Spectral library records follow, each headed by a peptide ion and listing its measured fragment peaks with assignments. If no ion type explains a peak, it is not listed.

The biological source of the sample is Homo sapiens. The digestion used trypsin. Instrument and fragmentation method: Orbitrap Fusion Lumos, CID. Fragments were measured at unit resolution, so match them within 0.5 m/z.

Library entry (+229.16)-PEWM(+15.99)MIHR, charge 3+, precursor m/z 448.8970
• 159.08 -> 62 [immonium W]
• 175.07 -> 117 [y1+]
• 278.76 -> 105 [y4++]
• 312.24 -> 462 [y2+]
• 352.24 -> 229 [y5++]
• 395.26 -> 399 [b4++]
• 425.30 -> 503 [y3+]
• 426.18 -> 83 [y3+ M+1]
• 442.95 -> 342 [parent-H2O+++]
• 456.32 -> 345 [b2+]
• 556.37 -> 1000 [y4+]
• 557.38 -> 76 [y4+ M+1]
• 585.69 -> 258 [b7++]
• 642.35 -> 435 [b3+]
• 703.37 -> 112 [y5+]
• 789.41 -> 223 [b4+]
• 920.47 -> 128 [b5+]
Reliability: near certain, 99%